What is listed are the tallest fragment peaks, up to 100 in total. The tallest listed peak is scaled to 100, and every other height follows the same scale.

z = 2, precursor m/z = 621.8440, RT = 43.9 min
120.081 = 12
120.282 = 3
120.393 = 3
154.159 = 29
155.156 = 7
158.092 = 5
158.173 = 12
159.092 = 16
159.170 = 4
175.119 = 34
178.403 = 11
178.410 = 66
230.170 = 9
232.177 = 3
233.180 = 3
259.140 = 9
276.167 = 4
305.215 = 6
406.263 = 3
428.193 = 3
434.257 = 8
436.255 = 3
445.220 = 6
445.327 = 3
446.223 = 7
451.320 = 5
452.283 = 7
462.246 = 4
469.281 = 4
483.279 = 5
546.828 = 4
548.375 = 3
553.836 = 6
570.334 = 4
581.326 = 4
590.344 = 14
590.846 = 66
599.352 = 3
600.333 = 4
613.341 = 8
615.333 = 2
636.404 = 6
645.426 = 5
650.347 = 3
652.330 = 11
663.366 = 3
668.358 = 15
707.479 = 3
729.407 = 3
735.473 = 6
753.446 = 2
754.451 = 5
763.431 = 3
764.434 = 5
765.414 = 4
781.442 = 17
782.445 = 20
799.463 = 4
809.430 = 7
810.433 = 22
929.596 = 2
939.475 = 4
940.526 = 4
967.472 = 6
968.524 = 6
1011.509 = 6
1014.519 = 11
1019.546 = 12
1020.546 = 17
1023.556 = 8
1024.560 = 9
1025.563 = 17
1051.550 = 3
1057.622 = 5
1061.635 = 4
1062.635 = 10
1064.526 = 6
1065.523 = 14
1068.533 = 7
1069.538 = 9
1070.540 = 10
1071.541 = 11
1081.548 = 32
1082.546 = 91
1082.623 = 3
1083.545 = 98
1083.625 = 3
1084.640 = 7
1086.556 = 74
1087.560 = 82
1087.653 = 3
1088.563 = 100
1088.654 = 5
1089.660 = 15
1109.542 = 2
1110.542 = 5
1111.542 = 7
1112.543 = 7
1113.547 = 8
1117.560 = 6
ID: [TMTpro]-EFSIWTR [0.75] / anything else [0.25]
Measured neutral mass: 1241.673 Da
Ions assigned:
y1	175.12
y2	276.17
y3	462.25
y6	809.43
b1	434.26
b2	581.33
b3	668.36
b4	781.44
y1-NH3	158.09
y2-NH3	259.14
y3-NH3	445.22
b3-H2O	650.35
b4-H2O	763.43
a1	406.26
a4	753.45
imm F	120.08
imm W	159.09
cleaved tag	305.22

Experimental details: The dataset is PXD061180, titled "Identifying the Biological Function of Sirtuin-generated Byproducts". The specimen is from Homo sapiens. Sample details: strain: HCT116; material: cell lysate; extract: soluble fraction after 48-58 °C heat gradient; multiplexed treatments: water control, O-acetyl-ADP-ribose, ADP-ribose, nicotinamide, NAD, AMP (1 mM each). Proteins were cut into peptides with trypsin. The spectra come from Orbitrap Fusion Lumos, and fragmentation was by HCD.